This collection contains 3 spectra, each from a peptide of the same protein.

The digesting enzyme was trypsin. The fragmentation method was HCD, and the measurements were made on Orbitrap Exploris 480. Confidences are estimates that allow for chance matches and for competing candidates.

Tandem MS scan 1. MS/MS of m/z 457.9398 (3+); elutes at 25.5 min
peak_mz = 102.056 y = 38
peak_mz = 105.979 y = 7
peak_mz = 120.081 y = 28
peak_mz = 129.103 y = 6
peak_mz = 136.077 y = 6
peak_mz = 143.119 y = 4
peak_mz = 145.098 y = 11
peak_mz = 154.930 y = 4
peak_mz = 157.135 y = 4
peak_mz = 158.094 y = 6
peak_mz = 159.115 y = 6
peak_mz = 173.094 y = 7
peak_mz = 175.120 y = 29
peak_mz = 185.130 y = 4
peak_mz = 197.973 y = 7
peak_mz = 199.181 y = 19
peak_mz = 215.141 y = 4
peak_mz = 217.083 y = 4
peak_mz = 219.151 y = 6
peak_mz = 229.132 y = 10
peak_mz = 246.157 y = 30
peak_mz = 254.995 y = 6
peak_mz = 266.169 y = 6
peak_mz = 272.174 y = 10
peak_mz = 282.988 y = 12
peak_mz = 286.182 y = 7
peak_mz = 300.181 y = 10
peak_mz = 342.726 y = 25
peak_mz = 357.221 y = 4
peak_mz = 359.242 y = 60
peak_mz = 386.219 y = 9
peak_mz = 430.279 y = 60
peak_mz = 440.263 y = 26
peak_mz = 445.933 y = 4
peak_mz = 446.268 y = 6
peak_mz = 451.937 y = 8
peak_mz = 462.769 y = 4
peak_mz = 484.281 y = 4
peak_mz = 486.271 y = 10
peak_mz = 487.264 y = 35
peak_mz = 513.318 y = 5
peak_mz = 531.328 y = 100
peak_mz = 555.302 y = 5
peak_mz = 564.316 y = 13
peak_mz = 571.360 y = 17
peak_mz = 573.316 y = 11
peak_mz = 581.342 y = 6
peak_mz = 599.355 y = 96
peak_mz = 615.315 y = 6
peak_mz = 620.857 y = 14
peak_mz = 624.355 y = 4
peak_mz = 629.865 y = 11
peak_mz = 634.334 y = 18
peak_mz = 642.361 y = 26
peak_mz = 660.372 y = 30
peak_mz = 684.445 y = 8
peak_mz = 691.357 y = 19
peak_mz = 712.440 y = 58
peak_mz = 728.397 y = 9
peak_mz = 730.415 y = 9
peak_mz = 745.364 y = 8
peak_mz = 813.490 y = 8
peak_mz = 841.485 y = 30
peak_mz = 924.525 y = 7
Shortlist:
1. LIRSELETALAR (confident)
Explained peaks:
102.056  immonium E
145.098  internal TA-CO
157.135  internal AL-CO
158.094  y1-NH3
173.094  internal TA
175.120  y1
185.130  internal AL
199.181  a2
217.083  internal SE
229.132  y2-NH3
246.157  y2
266.169  y5^2
300.181  b5^2
359.242  y3
430.279  y4
451.937  p-H2O^3
486.271  internal IRSE
513.318  y5-H2O
531.328  y5
564.316  y10-H2O^2
571.360  a5
573.316  y10^2
581.342  b5-H2O
599.355  b5
620.857  y11-H2O^2
629.865  y11^2
642.361  y6-H2O
660.372  y6
684.445  a6
712.440  b6
813.490  a7
841.485  b7
924.525  b8-H2O

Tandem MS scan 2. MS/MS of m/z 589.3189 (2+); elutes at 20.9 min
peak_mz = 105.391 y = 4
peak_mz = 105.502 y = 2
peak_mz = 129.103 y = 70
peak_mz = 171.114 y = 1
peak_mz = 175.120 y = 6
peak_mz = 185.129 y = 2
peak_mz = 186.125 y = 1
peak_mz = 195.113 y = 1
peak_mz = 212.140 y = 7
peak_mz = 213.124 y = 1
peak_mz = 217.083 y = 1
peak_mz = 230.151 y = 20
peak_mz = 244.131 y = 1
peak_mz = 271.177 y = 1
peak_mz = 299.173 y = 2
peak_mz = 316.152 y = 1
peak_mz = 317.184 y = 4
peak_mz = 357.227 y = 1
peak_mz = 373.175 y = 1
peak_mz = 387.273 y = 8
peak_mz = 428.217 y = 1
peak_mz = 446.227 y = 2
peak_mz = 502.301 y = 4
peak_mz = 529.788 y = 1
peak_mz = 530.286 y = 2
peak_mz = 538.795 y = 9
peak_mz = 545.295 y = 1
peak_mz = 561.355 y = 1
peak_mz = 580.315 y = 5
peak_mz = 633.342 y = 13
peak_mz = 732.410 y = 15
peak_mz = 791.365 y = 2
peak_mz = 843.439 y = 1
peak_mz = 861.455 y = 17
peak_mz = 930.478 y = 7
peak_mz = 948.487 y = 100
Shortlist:
1. TKSEVMDVLR (confident)
Explained peaks:
175.120  y1
212.140  b2-H2O
213.124  b2-NH3
217.083  internal SE
230.151  b2
271.177  y2-NH3
299.173  b3-H2O
316.152  internal SEV
317.184  b3
387.273  y3
428.217  b4-H2O
446.227  b4
502.301  y4
529.788  y9-H2O^2
530.286  y9-NH3^2
538.795  y9^2
545.295  b5
580.315  p-H2O^2
633.342  y5
732.410  y6
791.365  b7
843.439  y7-H2O
861.455  y7
930.478  y8-H2O
948.487  y8

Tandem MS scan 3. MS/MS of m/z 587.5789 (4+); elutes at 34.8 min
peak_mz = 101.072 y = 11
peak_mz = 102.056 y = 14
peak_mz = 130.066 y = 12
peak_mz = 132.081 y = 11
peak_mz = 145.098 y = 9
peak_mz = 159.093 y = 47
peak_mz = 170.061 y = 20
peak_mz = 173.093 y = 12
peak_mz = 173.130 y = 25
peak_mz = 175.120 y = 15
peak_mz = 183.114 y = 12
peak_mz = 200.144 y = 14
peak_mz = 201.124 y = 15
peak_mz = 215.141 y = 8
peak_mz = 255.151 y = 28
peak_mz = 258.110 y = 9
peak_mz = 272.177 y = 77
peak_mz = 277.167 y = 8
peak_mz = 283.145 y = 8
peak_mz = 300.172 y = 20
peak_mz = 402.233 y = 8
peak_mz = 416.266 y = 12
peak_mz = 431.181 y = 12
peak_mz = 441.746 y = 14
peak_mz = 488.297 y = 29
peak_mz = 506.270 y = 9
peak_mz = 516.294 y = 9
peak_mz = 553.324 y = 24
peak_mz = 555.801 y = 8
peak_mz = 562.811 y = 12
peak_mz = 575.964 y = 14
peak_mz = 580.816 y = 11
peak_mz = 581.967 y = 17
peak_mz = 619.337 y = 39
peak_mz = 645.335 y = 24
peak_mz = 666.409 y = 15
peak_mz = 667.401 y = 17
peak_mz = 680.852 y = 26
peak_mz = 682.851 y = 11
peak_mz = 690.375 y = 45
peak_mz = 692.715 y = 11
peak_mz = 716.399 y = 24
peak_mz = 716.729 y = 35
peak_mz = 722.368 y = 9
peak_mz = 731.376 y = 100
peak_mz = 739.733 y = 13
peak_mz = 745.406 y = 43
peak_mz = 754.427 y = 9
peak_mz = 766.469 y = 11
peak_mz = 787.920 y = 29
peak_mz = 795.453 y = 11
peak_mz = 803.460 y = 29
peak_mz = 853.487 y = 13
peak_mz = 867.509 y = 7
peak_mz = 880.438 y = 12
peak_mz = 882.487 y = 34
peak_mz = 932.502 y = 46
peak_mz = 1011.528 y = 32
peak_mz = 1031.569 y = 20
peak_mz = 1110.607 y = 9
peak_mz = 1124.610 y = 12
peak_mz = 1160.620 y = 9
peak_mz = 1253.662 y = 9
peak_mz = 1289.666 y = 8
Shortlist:
1. LSATARPVAVQELESELHQLR (confident)
Explained peaks:
101.072  immonium Q
102.056  immonium E
173.130  a2
175.120  y1
183.114  b2-H2O
201.124  b2
277.167  y4^2
416.266  y3
441.746  y7^2
506.270  y8^2
553.324  y4
562.811  y9^2
666.409  y5
682.851  y11-NH3^2
692.715  y18^3
716.399  y19^3
716.729  y19^3 13C
745.406  y20^3
795.453  y6
867.509  b9
882.487  y7
1011.528  y8
1124.610  y9
1253.662  y10
Likely co-fragmented peptide: WLTAEEVELAMGQKR [z=3] - b2 300.172, y4 488.297, y5 619.337, y6 690.375, y7 803.460, y8 932.502, y9 1031.569, y10 1160.620, y11 1289.666

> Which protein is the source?
Clp protease ClpC (C3Y92_06035, A0A4P6HI48, Solidesulfovibrio carbinolicus).

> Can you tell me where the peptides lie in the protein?
LSATARPVAVQELESELHQLR (509-529), TKSEVMDVLR (787-796), LIRSELETALAR (870-881).

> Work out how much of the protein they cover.
43 of the 949 residues, or 5%.